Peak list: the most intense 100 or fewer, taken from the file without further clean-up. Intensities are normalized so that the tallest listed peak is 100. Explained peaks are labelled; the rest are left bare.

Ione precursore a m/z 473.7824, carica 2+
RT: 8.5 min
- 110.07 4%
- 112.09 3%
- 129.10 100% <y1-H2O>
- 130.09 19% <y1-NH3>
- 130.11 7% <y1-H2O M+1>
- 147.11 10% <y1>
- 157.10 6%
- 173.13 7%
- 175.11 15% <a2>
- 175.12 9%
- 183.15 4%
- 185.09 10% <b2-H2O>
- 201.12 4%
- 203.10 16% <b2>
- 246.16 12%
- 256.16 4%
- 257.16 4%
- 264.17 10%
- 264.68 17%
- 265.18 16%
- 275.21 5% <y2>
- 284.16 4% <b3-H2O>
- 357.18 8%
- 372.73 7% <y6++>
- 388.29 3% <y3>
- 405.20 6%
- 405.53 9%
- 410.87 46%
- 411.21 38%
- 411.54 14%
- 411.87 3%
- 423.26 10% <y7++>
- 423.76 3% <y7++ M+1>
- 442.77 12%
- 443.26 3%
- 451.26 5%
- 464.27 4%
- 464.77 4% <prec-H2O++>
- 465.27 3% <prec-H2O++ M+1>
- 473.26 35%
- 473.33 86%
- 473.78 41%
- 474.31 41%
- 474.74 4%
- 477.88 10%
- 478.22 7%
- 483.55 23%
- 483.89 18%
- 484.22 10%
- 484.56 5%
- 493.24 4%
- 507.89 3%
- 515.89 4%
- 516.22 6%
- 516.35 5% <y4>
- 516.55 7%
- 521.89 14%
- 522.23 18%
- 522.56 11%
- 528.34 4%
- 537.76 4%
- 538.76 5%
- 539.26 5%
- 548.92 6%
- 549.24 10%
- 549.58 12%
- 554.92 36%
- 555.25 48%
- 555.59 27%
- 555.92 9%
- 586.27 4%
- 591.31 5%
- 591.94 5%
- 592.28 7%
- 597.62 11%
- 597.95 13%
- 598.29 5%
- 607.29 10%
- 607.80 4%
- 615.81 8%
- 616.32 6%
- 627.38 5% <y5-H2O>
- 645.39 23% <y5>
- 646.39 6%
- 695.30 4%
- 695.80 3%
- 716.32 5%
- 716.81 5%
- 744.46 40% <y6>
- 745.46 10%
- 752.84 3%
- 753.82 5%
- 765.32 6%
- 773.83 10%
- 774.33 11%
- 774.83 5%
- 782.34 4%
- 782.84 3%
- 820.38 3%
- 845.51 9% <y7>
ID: TTVEQLKK
Certainty: 99%
Close rivals: none
Molecular formula: C41H75N11O14
Error: +0.8 ppm
Share of listed intensity explained: 24%
Cleavages seen: 7 of 7
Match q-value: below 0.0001
Source protein: Sulfatase (Amuc_1074, B2UR15)
Measured neutral mass: 945.550 Da
Order not shown by the fragments: none

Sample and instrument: Sample origin: Akkermansia muciniphila ATCC BAA-835. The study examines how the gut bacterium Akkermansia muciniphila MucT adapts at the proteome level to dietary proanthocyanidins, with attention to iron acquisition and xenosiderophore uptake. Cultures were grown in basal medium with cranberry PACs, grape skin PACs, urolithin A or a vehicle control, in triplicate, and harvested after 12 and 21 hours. Sample details: strain: MucT (ATCC BAA-835); material: cells; medium: basal medium; treatment: vehicle control; time: 21 h. The proteins were cleaved with trypsin. MS/MS on Orbitrap Exploris 480, fragmentation by HCD.